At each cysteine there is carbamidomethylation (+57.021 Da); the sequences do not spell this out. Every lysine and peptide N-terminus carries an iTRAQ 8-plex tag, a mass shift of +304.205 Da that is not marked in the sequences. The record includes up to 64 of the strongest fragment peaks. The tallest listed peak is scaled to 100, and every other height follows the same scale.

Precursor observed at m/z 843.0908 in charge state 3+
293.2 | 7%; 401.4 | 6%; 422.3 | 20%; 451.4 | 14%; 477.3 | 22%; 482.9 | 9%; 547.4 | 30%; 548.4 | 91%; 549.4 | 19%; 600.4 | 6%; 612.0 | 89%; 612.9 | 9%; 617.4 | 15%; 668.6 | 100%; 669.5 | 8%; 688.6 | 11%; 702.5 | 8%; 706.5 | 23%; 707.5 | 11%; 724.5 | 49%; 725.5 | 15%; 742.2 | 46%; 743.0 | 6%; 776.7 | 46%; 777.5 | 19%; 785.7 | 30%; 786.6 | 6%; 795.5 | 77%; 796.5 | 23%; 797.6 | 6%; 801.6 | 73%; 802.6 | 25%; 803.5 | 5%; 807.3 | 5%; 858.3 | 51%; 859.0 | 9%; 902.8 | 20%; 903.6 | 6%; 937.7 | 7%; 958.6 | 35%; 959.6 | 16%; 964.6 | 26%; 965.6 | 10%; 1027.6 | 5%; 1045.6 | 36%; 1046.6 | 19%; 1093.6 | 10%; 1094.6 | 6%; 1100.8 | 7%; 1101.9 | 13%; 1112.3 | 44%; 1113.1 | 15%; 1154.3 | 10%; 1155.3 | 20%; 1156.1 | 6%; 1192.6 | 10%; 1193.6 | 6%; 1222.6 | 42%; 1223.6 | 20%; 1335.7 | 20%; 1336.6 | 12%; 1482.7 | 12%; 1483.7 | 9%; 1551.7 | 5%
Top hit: GDPQVYEELFSYACP[Oxidation]K (confidence 75%)
Neutral mass: 2526.251 Da
Explained peaks:
- b5++, 401.4
- y1, 451.4
- b2, 477.3
- b6++, 482.9
- y2-NH3 or b7++, 547.4
- b8++, 612.0
- b9++, 668.6
- b4, 702.5
- y3-H2O, 706.5
- y3, 724.5
- y3 13C, 725.5
- b10++, 742.2
- b11-H2O++, 776.7
- b11++, 785.7
- y4, 795.5
- y4 13C, 796.5
- b5, 801.6
- b5 13C, 802.6
- b12-H2O++, 858.3
- b13++, 902.8
- y5, 958.6
- y5 13C, 959.6
- b6, 964.6
- b6 13C, 965.6
- y6-H2O, 1027.6
- y6, 1045.6
- y6 13C, 1046.6
- b7, 1093.6
- b7 13C, 1094.6
- y7, 1192.6
- y7 13C, 1193.6
- b8, 1222.6
- b8 13C, 1223.6
- b9, 1335.7
- b9 13C, 1336.6
- b10, 1482.7
- b10 13C, 1483.7
- b11-H2O, 1551.7

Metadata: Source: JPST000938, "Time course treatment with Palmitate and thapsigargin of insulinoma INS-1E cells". Species of origin: Rattus rattus. Rat INS-1E insulinoma cells were treated with palmitate or thapsigargin over a time course (0, 4, 16, 24 h) in biological duplicate, each set labelled with iTRAQ 8-plex. The study maps the beta-cell proteome response to lipotoxicity and ER stress. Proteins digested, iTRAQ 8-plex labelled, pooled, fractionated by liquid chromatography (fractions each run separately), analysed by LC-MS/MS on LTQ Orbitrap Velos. Recorded for this sample: material: INS-1E insulinoma cells; strain: INS-1E. Cleavage enzyme: trypsin. The peptide ions were fragmented by CID; the mass spectrometer was LTQ Orbitrap Velos. Fragments were measured at unit resolution, so match them within 0.5 m/z.